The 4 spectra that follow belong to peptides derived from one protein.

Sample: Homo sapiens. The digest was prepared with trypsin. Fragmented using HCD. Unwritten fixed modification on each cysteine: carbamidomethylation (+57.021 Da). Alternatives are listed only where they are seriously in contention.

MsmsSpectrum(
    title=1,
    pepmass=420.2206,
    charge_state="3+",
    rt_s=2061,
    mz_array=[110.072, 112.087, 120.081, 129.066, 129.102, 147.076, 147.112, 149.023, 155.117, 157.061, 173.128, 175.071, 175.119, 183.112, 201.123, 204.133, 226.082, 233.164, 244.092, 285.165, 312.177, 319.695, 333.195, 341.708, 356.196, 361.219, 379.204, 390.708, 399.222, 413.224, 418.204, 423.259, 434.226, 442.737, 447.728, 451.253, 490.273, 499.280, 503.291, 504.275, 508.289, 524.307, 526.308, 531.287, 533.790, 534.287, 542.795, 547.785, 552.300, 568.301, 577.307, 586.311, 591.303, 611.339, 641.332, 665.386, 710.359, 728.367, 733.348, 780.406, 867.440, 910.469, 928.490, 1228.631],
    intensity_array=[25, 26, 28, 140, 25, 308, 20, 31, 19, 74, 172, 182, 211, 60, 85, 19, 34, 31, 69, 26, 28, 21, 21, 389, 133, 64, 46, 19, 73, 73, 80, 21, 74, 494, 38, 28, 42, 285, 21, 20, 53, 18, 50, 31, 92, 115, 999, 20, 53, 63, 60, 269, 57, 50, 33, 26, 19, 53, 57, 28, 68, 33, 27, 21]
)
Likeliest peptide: SSSLSDLTHRR
How sure: 99%
Fragment ions: 110.072 [imm. H], 112.087 [imm. R-NH3], 147.076 [a2+], 157.061 [b2-H2O+], 173.128 [internal SL-CO], 175.071 [b2+], 175.119 [y1+], 183.112 [internal SL-H2O], 201.123 [internal SL], 244.092 [b3-H2O+], 285.165 [y4++], 333.195 [y5-NH3++], 341.708 [y5++], 390.708 [y6-NH3++], 399.222 [y6++], 434.226 [y7-NH3++], 442.737 [y7++], 451.253 [y3-NH3+], 490.273 [y8-H2O++], 499.280 [y8++], 533.790 [y9-H2O++], 534.287 [y9-NH3++], 542.795 [y9++], 552.300 [y4-NH3+], 577.307 [y10-H2O++], 586.311 [y10++], 665.386 [y5-NH3+], 780.406 [y6-NH3+], 867.440 [y7-NH3+]

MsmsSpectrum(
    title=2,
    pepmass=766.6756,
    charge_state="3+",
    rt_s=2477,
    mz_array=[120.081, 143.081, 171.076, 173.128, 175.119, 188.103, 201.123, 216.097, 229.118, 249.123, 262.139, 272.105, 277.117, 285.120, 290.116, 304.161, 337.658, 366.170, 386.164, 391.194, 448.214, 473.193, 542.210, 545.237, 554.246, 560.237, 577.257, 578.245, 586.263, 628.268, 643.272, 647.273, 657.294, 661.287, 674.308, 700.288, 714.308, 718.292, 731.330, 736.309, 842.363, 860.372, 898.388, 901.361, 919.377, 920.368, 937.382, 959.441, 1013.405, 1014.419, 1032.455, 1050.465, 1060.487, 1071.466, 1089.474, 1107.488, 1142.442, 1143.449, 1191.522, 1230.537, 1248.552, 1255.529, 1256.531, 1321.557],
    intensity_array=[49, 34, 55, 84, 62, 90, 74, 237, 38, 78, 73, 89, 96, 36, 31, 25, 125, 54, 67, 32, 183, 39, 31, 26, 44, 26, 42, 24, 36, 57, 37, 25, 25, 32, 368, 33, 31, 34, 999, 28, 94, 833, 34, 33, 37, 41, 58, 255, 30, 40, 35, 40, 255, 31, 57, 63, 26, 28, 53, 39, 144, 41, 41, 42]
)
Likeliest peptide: NTSTSSSASGGLGMTVEGPEGSER
How sure: 99%
Fragment ions: 173.128 [internal TV-CO], 175.119 [y1+], 188.103 [a2+], 201.123 [internal TV], 216.097 [b2+], 229.118 [internal VE], 272.105 [internal GMT-H2O], 285.120 [b3-H2O+], 290.116 [internal GMT], 304.161 [y2+], 337.658 [y6++], 366.170 [y7++], 386.164 [b4-H2O+], 391.194 [y3+], 448.214 [y4+], 473.193 [b5-H2O+], 577.257 [y5+], 578.245 [b6+], 674.308 [y6+], 714.308 [y7-NH3+], 718.292 [b8-H2O+], 731.330 [y7+], 736.309 [b8+], 842.363 [y8-H2O+], 860.372 [y8+], 919.377 [b11-H2O+], 937.382 [b11+], 959.441 [y9+], 1032.455 [b12-H2O+], 1050.465 [b12+], 1060.487 [y10+], 1089.474 [b13-H2O+], 1107.488 [b13+], 1191.522 [y11+], 1230.537 [y12-H2O+], 1248.552 [y12+], 1321.557 [b15-H2O+]

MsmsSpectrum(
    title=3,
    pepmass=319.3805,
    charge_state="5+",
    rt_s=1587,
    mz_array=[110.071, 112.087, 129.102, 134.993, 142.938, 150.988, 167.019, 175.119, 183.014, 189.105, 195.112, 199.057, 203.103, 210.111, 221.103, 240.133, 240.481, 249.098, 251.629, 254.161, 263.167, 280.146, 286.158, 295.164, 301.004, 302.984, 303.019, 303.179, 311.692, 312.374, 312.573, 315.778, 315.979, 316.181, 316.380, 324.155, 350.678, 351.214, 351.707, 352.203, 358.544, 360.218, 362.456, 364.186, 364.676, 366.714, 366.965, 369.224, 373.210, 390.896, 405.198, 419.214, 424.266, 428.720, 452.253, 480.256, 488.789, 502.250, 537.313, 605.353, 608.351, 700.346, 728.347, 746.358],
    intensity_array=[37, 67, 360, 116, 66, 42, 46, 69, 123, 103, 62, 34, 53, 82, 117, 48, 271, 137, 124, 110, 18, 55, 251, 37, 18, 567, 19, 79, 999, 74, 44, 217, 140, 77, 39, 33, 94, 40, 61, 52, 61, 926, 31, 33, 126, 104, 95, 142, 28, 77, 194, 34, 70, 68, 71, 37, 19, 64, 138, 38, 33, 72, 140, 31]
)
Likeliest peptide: EHRPPEKPPRPPR
How sure: 99%
Fragment ions: 110.071 [imm. H], 112.087 [imm. R-NH3], 175.119 [y1+], 195.112 [internal PP], 203.103 [b3-H2O++], 240.481 [y6+++], 249.098 [b2-H2O+], 251.629 [b4-H2O++], 254.161 [y2-H2O+], 263.167 [y4++], 303.179 [y5-NH3++], 311.692 [y5++], 315.778 [precursor-H2O^5], 315.979 [precursor-NH3^5], 316.181 [precursor-NH3^5 M+1], 316.380 [precursor-NH3^5 M+2], 324.155 [internal PPE], 351.214 [y3-H2O+], 351.707 [y6-NH3++], 358.544 [y9+++], 360.218 [y6++], 364.676 [b6-H2O++], 369.224 [y3+], 390.896 [y10+++], 405.198 [b3-H2O+], 424.266 [y7++], 428.720 [b7-H2O++], 480.256 [internal RPPE], 488.789 [y8++], 502.250 [b4-H2O+], 537.313 [y9++], 605.353 [y5-NH3+], 728.347 [b6-H2O+], 746.358 [b6+]

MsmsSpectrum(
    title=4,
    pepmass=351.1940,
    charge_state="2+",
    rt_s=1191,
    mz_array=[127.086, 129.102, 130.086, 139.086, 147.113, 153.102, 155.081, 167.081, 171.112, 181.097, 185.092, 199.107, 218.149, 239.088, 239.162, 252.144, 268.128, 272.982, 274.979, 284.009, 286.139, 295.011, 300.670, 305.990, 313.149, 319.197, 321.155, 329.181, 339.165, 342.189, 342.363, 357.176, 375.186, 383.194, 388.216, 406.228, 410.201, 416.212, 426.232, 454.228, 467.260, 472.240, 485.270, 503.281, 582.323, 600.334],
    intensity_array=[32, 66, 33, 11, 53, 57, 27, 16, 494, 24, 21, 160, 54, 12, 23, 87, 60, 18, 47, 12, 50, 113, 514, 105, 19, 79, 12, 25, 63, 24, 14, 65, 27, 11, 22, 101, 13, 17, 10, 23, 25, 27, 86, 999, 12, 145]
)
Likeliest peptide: TPPSTAK
How sure: 99%
Fragment ions: 129.102 [y1-H2O+], 130.086 [y1-NH3+], 147.113 [y1+], 167.081 [internal PS-H2O], 171.112 [a2+], 181.097 [b2-H2O+], 185.092 [internal PS], 199.107 [b2+], 218.149 [y2+], 252.144 [y5++], 268.128 [internal PST-H2O], 286.139 [internal PST], 300.670 [y6++], 319.197 [y3+], 342.189 [precursor-H2O++], 357.176 [internal PSTA], 383.194 [b4+], 388.216 [y4-H2O+], 406.228 [y4+], 454.228 [internal PPSTA], 485.270 [y5-H2O+], 503.281 [y5+], 582.323 [y6-H2O+], 600.334 [y6+]

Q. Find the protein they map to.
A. Early estrogen-induced gene 1 protein (EEIG1, Q5T9C2).

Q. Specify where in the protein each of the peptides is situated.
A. TPPSTAK (154-160), SSSLSDLTHRR (249-259), NTSTSSSASGGLGMTVEGPEGSER (260-283), EHRPPEKPPRPPR (284-296).

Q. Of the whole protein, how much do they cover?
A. Coverage by residue: 55 of 384 (14%).